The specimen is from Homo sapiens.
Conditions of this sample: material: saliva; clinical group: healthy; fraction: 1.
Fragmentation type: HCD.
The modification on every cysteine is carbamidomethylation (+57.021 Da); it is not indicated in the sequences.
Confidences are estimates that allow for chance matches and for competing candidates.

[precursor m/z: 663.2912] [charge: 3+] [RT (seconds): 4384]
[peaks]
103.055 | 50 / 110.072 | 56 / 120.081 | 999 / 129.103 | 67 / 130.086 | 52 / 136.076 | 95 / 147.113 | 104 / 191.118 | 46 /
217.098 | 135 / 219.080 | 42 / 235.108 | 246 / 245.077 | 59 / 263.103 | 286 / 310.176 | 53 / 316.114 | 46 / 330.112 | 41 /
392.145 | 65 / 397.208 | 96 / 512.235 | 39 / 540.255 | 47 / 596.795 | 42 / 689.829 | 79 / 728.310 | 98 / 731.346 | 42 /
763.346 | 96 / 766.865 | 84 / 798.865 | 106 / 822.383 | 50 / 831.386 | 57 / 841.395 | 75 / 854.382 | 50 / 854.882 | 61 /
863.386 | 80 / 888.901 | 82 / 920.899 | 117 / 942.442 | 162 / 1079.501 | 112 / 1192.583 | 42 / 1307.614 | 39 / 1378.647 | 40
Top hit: FDEAM[Oxidation]ADLHTLSEDSYK
Chance of being right: 0.99
Lower-ranked matches: none
Mods: oxidation on M5; Chemical formula: C85H126N20O33S; Intensity explained: 92%; Backbone bonds with an ion: 15 of 16; Neutral mass: 1986.852 Da
Assigned peaks: 120.081: imm F, 263.103: b2, 235.108: a2, 942.442: y8, 920.899: y16^2+, 1079.501: y9, 798.865: y14^2+, 147.113: y1, 728.310: y6, 397.208: y3, 763.346: y13^2+, 136.076: imm Y, 766.865: y14-CH4SO^2+, 888.901: y16-CH4SO^2+, 863.386: y15^2+, 689.829: y12^2+, 841.395: y7, 129.103: y1-H2O, 392.145: b3, 854.882: y15-H2O^2+ M+1, 245.077: int. DE, 831.386: y15-CH4SO^2+, 110.072: imm H, 310.176: y2, 130.086: y1-NH3, 854.382: y15-H2O^2+, 540.255: y9^2+, 316.114: int. DEA, 731.346: y13-CH4SO^2+, 219.080: int. AM[Oxidation], 596.795: y10^2+, 1192.583: y10, 1378.647: y12, 512.235: y4, 1307.614: y11